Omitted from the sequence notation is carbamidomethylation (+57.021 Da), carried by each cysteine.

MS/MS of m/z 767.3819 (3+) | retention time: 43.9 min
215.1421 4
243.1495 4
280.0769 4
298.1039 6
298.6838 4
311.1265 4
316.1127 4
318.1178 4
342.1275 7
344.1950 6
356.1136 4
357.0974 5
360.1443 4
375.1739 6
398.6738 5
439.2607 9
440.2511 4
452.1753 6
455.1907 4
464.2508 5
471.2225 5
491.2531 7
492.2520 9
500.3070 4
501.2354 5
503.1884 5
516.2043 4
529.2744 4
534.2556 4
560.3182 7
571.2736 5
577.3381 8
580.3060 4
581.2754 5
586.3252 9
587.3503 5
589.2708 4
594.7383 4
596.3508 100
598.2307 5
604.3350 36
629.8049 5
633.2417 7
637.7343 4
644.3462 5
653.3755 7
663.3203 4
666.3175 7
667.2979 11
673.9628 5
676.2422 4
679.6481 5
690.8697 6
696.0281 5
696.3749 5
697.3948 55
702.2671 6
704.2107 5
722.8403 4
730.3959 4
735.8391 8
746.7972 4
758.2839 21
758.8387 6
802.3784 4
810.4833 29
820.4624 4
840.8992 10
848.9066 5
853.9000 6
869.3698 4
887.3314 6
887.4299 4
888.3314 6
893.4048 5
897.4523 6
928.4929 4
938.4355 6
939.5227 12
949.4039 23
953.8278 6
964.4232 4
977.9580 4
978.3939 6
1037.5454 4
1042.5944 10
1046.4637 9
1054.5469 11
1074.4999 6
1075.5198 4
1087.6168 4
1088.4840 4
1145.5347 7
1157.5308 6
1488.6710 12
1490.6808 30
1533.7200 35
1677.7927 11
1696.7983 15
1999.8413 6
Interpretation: LTFELPDEETADELTPNLPR
Match confidence: 90%
Modifications: none
Formula: C101H158N24O37
Mass error: +0.8 ppm
Explained intensity: 42%
Bond coverage: 9 of 19
Organism: Caulobacter vibrioides
Residues the ladder does not order: L1-T2, F3-E4, P6-E9, T10-A11, P16-R20
Explained peaks:
215.1421 b(2)
298.1039 int(ADE-18)
298.6838 y(5)^2
316.1127 int(ADE)
342.1275 int(PDE)
344.1950 b(3)-18
491.2531 b(4)
586.3252 b(5)-18
596.3508 y(5)
604.3350 b(5)
697.3948 y(6)
810.4833 y(7)
848.9066 y(15)^2
939.5227 y(8)
1037.5454 y(9)-17
1054.5469 y(9)
1074.4999 b(9)
1157.5308 b(10)-18
1490.6808 b(13)
1696.7983 y(15)

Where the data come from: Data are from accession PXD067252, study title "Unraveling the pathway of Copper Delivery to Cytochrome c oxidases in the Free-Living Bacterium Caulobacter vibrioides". Taxonomy: Caulobacter vibrioides NA1000. Conditions of this sample: strain: NA1000; material: whole cells. The digestion used trypsin. The mass spectrometer was timsTOF Pro.